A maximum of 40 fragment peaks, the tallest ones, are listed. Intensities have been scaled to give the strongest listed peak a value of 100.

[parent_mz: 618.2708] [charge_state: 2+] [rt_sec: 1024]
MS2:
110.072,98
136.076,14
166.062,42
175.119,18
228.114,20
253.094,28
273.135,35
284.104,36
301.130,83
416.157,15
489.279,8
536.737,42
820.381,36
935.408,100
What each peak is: immonium H 110.07; immonium Y 136.08; y1 175.12; int. HD 253.09; a2 273.14; b2 301.13; b3 416.16; y5 489.28; y10²⁺ 536.74; y8 820.38; y9 935.41
What it could be:
1. YHDSDEATAAR (almost certain)
PTMs: none
Chemical formula: C50H74N16O21
Intensity explained: 83%
Bond coverage: 5 of 10
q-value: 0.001
Precursor neutral mass: 1234.527 Da

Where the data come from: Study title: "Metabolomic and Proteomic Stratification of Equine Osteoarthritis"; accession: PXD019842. Sample: Equus caballus. Conditions of this sample: material: synovial fluid; extract: ProteoMiner depleted. The digest was prepared with trypsin. The instrument was Q Exactive.